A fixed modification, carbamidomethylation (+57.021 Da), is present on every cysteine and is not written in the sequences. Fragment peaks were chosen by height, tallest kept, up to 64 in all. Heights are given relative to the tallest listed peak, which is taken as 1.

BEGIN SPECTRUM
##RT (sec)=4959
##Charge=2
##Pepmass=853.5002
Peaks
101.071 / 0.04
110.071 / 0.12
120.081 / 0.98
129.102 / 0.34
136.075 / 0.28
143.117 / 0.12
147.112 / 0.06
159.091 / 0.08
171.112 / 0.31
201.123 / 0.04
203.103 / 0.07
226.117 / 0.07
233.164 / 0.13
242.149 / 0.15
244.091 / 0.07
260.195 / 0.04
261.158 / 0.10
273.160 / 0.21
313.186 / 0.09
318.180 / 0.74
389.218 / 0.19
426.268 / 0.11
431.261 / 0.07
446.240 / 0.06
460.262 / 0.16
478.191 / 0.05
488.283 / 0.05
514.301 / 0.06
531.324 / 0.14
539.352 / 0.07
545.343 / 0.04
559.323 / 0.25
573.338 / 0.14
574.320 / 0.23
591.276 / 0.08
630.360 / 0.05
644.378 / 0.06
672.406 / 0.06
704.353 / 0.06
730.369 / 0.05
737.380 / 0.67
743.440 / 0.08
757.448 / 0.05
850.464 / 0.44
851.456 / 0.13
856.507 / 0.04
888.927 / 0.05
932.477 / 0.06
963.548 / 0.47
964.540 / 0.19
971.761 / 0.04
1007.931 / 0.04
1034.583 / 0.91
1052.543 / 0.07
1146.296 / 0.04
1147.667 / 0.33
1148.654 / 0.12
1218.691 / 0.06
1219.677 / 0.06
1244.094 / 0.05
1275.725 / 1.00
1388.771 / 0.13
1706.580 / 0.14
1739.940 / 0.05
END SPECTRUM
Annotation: {"147.112": "y1 +K", "260.195": "y2 +L", "574.320": "y5 +NEA", "737.380": "y6 +Y", "850.464": "y7 +I", "963.548": "y8 +L", "1034.583": "y9 +A", "1147.667": "y10 +L", "1275.725": "y12 +GA", "171.112": "b2 +VA", "318.180": "b3 +F", "431.261": "b4 +L", "488.283": "b5 +G", "559.323": "b6 +A", "672.406": "b7 +L", "743.440": "b8 +A", "129.102": "y1-H2O", "143.117": "a2", "531.324": "a6", "233.164": "int FL-CO", "242.149": "int LGA", "244.091": "int NE", "261.158": "int FL", "313.186": "int GALA", "389.218": "int AFLG", "478.191": "int YNEA", "120.081": "Imm-F", "136.075": "Imm-Y"}
Proposed sequence: VAFLGALALIYNEALK, 99%
Modifications: none | Elemental formula: C82H132N18O21 | Calculated mass: 1704.9814 Da | Precursor mass error: +2.6 ppm | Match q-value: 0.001 | Species: Mus musculus

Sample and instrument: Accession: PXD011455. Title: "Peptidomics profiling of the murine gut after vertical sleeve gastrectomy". Species sampled: Mus musculus. Conditions of this sample: extract: 80% acetonitrile supernatant, HLB solid phase extraction, reduced and alkylated peptides. No protease step here; the peptides were measured undigested. Data acquired on Q Exactive.